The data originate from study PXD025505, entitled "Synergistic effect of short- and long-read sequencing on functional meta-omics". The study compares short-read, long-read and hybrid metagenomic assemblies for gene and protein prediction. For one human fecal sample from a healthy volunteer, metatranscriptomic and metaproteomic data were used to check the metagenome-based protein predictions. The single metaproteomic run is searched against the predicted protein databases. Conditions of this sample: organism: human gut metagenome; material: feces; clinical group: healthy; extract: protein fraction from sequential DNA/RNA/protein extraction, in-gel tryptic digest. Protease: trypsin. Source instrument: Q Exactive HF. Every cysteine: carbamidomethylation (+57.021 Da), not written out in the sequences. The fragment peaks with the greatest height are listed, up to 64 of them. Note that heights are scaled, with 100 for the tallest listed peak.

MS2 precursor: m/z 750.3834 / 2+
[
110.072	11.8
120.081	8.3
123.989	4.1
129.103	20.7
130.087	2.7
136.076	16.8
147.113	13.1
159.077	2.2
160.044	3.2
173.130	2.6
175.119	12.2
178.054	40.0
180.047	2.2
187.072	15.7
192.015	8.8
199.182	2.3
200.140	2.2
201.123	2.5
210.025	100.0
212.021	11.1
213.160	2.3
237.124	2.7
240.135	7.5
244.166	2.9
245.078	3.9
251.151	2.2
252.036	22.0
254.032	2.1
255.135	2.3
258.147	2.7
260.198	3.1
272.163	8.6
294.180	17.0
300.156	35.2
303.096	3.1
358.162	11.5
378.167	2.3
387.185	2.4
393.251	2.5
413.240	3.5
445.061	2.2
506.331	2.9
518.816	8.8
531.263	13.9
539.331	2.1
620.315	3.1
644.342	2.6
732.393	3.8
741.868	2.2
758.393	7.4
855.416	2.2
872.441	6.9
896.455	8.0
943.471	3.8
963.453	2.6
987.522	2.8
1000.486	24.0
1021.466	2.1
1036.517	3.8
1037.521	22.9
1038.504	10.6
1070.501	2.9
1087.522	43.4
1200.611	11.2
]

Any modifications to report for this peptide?
Negative.

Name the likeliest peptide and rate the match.
DAIISGANNINNQR, 0.99

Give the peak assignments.
y1 175.119
y4 531.263
y5 644.342
y6 758.393
y7 872.441
y8 943.471
y9 1000.486
y10 1087.522
y11 1200.611
b2 187.072
b3 300.156
b4 413.240
y7-NH3 855.416
y10-NH3 1070.501
a2 159.077
a3 272.163
parent-NH3 2+ 741.868
int ISG-H2O 240.135
int ISG 258.147

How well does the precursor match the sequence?
Expected m/z 750.3817; deviation +2.3 ppm.

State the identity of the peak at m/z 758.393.
That peak, m/z 758.393, is y6: the last 6 residues (NINNQR), charge 1+.

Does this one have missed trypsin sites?
The peptide contains none.